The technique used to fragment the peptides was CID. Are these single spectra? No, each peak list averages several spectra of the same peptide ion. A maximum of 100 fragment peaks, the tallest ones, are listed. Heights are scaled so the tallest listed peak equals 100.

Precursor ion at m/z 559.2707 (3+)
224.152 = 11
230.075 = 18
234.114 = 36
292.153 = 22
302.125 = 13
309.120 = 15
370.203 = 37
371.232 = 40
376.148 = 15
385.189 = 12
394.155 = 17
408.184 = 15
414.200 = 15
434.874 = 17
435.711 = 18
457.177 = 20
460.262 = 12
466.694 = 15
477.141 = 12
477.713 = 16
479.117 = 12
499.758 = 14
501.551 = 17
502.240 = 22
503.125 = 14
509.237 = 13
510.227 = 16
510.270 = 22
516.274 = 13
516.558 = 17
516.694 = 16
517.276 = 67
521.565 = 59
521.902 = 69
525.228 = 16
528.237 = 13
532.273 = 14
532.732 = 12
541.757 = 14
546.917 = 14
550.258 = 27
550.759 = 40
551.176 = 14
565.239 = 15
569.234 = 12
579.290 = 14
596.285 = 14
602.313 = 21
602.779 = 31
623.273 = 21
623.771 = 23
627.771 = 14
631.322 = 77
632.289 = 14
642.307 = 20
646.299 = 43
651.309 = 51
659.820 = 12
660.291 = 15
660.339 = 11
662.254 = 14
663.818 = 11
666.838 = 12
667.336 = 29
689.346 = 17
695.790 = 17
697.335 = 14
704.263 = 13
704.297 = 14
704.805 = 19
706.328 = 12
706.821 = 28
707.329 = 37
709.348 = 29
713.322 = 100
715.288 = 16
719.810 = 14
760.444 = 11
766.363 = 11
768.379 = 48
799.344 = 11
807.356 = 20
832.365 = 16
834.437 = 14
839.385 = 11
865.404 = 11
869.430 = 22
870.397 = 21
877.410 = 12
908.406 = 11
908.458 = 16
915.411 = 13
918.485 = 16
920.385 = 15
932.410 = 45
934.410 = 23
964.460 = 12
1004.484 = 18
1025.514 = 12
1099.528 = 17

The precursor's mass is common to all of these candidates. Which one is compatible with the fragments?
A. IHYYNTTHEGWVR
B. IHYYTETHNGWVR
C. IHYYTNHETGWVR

B, namely IHYYTETHNGWVR.

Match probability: 99%
Ion assignments: y11²⁺ 713.322, y5 631.322, y12³⁺ iso1 521.902, y4 517.276, y12³⁺ 521.565, y6 768.379, y9²⁺ 550.258, y10-NH3²⁺ iso1 623.771, y7 869.430, y10-NH3²⁺ 623.273, b6 807.356, y11-NH3²⁺ 704.805, y9 1099.528, YTE internal 394.155, YTE-H2O internal 376.148, HYYT internal 565.239, b3 414.200, b5-H2O 660.291, y9-NH3²⁺ 541.757, y3 460.262, b7 908.406